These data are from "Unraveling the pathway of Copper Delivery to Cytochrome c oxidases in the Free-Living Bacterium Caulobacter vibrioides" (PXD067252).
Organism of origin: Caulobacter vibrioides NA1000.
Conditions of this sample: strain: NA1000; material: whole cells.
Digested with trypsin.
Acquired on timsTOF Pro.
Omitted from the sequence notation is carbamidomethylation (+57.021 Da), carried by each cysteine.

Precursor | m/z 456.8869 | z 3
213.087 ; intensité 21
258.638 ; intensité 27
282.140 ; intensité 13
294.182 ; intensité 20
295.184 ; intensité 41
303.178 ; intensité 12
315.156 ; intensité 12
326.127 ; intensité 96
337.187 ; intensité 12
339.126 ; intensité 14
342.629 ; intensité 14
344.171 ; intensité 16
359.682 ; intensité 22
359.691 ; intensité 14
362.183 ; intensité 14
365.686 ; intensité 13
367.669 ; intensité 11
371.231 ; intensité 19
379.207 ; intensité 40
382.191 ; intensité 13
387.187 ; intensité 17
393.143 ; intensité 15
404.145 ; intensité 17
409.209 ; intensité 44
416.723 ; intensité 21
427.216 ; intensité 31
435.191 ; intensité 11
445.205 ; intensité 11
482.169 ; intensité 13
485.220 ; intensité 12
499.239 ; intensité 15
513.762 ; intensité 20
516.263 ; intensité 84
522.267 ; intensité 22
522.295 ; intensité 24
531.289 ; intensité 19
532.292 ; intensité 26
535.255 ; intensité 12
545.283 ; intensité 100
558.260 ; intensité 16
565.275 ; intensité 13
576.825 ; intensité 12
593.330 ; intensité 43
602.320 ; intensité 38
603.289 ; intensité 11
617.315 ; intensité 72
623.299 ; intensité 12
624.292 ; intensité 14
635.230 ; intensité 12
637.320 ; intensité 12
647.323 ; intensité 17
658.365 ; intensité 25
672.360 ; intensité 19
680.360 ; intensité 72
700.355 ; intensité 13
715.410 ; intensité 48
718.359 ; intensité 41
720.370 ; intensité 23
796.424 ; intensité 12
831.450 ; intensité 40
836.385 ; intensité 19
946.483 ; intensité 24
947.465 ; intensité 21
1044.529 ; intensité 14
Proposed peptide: MGHPDLTTHGFR (0.99)
PTMs: none
Monoisotopic mass: 1367.6405 Da
Organism: Caulobacter vibrioides
Precursor neutral mass: 1367.639 Da
Peaks accounted for:
213.087 ; intensité 21 <unknown>
258.638 ; intensité 27 <y4++>
282.140 ; intensité 13 <unknown>
294.182 ; intensité 20 <unknown>
295.184 ; intensité 41 <unknown>
303.178 ; intensité 12 <unknown>
315.156 ; intensité 12 <unknown>
326.127 ; intensité 96 <b3>
337.187 ; intensité 12 <unknown>
339.126 ; intensité 14 <unknown>
342.629 ; intensité 14 <unknown>
344.171 ; intensité 16 <unknown>
359.682 ; intensité 22 <y6++>
359.691 ; intensité 14 <unknown>
362.183 ; intensité 14 <y3-NH3>
365.686 ; intensité 13 <unknown>
367.669 ; intensité 11 <b7-H2O++>
371.231 ; intensité 19 <unknown>
379.207 ; intensité 40 <y3>
382.191 ; intensité 13 <unknown>
387.187 ; intensité 17 <unknown>
393.143 ; intensité 15 <unknown>
404.145 ; intensité 17 <unknown>
409.209 ; intensité 44 <unknown>
416.723 ; intensité 21 <unknown>
427.216 ; intensité 31 <internal-PDLT>
435.191 ; intensité 11 <unknown>
445.205 ; intensité 11 <unknown>
482.169 ; intensité 13 <unknown>
485.220 ; intensité 12 <unknown>
499.239 ; intensité 15 <y4-NH3>
513.762 ; intensité 20 <y9-NH3++>
516.263 ; intensité 84 <y4>
522.267 ; intensité 22 <y9++>
522.295 ; intensité 24 <unknown>
531.289 ; intensité 19 <unknown>
532.292 ; intensité 26 <unknown>
535.255 ; intensité 12 <unknown>
545.283 ; intensité 100 <unknown>
558.260 ; intensité 16 <unknown>
565.275 ; intensité 13 <unknown>
576.825 ; intensité 12 <unknown>
593.330 ; intensité 43 <unknown>
602.320 ; intensité 38 <unknown>
603.289 ; intensité 11 <unknown>
617.315 ; intensité 72 <y5>
623.299 ; intensité 12 <unknown>
624.292 ; intensité 14 <unknown>
635.230 ; intensité 12 <unknown>
637.320 ; intensité 12 <unknown>
647.323 ; intensité 17 <unknown>
658.365 ; intensité 25 <unknown>
672.360 ; intensité 19 <unknown>
680.360 ; intensité 72 <unknown>
700.355 ; intensité 13 <y6-H2O>
715.410 ; intensité 48 <unknown>
718.359 ; intensité 41 <y6>
720.370 ; intensité 23 <unknown>
796.424 ; intensité 12 <unknown>
831.450 ; intensité 40 <y7>
836.385 ; intensité 19 <unknown>
946.483 ; intensité 24 <y8>
947.465 ; intensité 21 <unknown>
1044.529 ; intensité 14 <unknown>